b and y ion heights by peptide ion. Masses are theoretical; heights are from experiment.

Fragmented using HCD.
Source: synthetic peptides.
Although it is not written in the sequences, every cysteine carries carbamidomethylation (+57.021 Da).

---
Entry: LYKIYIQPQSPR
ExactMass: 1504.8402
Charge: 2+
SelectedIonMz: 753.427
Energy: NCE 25
peaks:
  272.172: 5  # y2+
  277.155: 10  # b2+
  359.204: 4  # y3+
  405.250: 22  # b3+
  487.262: 2  # y4+
  518.334: 56  # b4+
  584.315: 57  # y5+
  615.354: 66  # y10++
  681.397: 21  # b5+
  696.885: 12  # y11++
  712.374: 41  # y6+
  794.481: 18  # b6+
  825.458: 42  # y7+
  922.540: 18  # b7+
  988.521: 100  # y8+
  1101.605: 51  # y9+
  1147.651: 2  # b9+
  1229.700: 8  # y10+
  1234.683: 2  # b10+

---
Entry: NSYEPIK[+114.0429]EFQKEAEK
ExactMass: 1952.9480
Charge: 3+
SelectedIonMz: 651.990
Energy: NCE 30
peaks:
  147.113: 10  # y1+
  202.082: 14  # b2+
  276.155: 5  # y2+
  347.193: 6  # y3+
  365.146: 11  # b3+
  440.232: 3  # y7++
  476.235: 4  # y4+
  494.188: 2  # b4+
  604.330: 4  # y5+
  625.822: 8  # y9++
  682.364: 3  # y10++
  730.891: 100  # y11++
  732.389: 4  # y6+
  795.412: 18  # y12++
  876.944: 23  # y13++
  879.457: 4  # y7+
  920.460: 10  # y14++
  1008.500: 7  # y8+
  1250.638: 3  # y9+

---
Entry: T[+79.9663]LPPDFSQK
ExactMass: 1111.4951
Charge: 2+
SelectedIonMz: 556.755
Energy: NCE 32
peaks:
  147.113: 14  # y1+
  275.171: 2  # y2+
  361.179: 6  # y6++
  409.706: 100  # y7++
  509.272: 6  # y4+
  624.299: 4  # y5+
  721.352: 43  # y6+
  818.404: 62  # y7+
  931.488: 3  # y8+

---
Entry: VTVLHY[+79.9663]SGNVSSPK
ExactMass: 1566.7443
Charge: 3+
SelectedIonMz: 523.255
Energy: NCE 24
peaks:
  201.123: 17  # b2+
  244.166: 4  # y2+
  331.198: 2  # y3+
  418.230: 7  # y4+
  526.234: 3  # b9++
  575.768: 1  # b10++
  578.245: 12  # y10++
  631.341: 2  # y6+
  634.787: 23  # y11++
  684.321: 100  # y12++
  688.362: 2  # y7+
  734.845: 84  # y13++
  775.394: 2  # y8+
  937.418: 1  # b8+
  1018.424: 3  # y9+
  1051.461: 3  # b9+